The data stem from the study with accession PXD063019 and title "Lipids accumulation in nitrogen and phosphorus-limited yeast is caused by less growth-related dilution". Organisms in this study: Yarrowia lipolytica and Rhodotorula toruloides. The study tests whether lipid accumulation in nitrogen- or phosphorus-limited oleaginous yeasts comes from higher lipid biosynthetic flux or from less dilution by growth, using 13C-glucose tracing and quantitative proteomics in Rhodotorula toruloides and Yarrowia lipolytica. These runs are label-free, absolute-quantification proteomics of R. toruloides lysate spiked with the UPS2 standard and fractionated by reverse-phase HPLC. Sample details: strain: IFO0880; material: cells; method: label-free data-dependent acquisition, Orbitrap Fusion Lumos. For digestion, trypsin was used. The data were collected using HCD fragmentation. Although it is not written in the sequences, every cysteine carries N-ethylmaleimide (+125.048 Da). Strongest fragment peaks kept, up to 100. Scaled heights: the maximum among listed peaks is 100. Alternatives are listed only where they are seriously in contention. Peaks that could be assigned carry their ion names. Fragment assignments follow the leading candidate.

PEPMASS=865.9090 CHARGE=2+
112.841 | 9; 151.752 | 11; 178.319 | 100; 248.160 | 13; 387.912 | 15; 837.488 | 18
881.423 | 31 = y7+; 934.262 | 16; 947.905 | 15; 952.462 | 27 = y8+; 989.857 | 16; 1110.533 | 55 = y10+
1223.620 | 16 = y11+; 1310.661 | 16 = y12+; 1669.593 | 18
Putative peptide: EYQSLGTAGGLYH(+15.99)YR, probability 0.35